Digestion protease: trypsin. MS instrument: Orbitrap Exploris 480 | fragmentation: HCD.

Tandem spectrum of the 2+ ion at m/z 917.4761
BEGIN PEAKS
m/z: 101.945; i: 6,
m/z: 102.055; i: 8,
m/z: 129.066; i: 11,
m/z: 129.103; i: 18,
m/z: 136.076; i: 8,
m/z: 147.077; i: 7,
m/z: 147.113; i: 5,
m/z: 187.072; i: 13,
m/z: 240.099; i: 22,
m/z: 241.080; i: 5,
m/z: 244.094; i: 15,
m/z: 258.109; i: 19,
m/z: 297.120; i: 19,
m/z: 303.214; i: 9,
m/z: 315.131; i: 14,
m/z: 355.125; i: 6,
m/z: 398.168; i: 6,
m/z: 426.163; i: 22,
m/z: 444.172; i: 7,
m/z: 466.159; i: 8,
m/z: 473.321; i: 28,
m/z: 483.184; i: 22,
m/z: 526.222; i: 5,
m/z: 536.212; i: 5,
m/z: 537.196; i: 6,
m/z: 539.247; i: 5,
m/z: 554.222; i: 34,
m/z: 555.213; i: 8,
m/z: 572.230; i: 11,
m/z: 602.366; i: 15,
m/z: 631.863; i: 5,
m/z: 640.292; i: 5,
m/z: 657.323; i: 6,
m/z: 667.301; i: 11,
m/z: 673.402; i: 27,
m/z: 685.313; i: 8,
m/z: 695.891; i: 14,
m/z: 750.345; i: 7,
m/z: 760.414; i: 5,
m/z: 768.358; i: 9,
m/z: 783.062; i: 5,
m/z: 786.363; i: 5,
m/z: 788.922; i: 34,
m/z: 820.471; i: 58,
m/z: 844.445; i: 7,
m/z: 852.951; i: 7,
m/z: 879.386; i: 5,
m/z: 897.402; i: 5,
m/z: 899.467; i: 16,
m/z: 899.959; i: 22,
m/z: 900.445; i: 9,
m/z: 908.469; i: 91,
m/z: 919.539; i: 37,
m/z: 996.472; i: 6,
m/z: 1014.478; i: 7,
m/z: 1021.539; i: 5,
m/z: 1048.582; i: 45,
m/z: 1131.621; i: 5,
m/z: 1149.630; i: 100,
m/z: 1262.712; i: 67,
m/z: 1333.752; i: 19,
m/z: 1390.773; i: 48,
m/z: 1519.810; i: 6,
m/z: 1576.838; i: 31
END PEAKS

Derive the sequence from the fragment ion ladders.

Neutral mass 1832.938 Da (precursor m/z 917.4761, 2+).

y ladder (C-terminus first), start = water + proton (19.018):
y1 147.113: +128.095 = K
y2 303.214: +156.101 = R
y4 473.321: +170.107 = a gap that fits A + V, or G + L/I (order open)
y5 602.366: +129.045 = E
y6 673.402: +71.036 = A
y7 820.471: +147.069 = F
y8 919.539: +99.068 = V
y9 1048.582: +129.043 = E
y10 1149.630: +101.048 = T
y11 1262.712: +113.082 = L/I
y12 1333.752: +71.040 = A
y13 1390.773: +57.021 = G
y14 1519.810: +129.037 = E
y15 1576.838: +57.028 = G
Remaining mass between the last y ion and MH+: 257.11 = a gap that fits A + W, or E + Q (order open)

b ladder as read from the N-terminus, with a proton (1.007) as the base:
b2 258.109: +257.102 = a gap that fits A + W, or E + Q (order open)
b3 315.131: +57.022 = G
b4 444.172: +129.041 = E
b 572.230: +128.058 = a gap that fits Q, or A + G (order open)
b 685.313: +113.083 = L/I
b 786.363: +101.050 = T
b 1014.478: +228.115 = a gap that fits D + L/I, or E + V (order open)

Together the steps give <gap 257.102>GEGALTEVFAE<gap 170.107>RK, with each open stretch written as its mass. Each L may be isoleucine.

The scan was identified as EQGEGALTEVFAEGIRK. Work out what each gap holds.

257.102 = EQ (calculated 257.101)
170.107 = GI (calculated 170.106)
Peptide mass: 1832.927 Da (calculated).

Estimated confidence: 99%
Matched peaks: 1149.630 (y10+), 908.469 (p-H2O++), 1262.712 (y11+), 820.471 (y7+), 1390.773 (y13+), 1048.582 (y9+), 919.539 (y8+), 554.222 (b6-H2O+), 788.922 (y15++), 1576.838 (y15+), 473.321 (y4+), 673.402 (y6+), 240.099 (b2-H2O+), 483.184 (b5-H2O+), 426.163 (b4-H2O+), 297.120 (b3-H2O+), 1333.752 (y12+), 258.109 (b2+), 129.103 (y1-H2O+), 602.366 (y5+), 244.094 (int(GEG)), 315.131 (b3+), 695.891 (y13++), 187.072 (int(GE)), 667.301 (b7-H2O+), 129.066 (int(GA)), 572.230 (b6+), 768.358 (b8-H2O+), 303.214 (y2+), 685.313 (b7+), 102.055 (a1+), 844.445 (y16-NH3++), 444.172 (b4+), 852.951 (y16++), 1014.478 (b10+), 1519.810 (y14+), 996.472 (b10-H2O+), 657.323 (a7+), 241.080 (b2-NH3+), 631.863 (y11++), 1131.621 (y10-H2O+), 786.363 (b8+), 760.414 (y14++), 147.113 (y1+), 897.402 (b9-H2O+)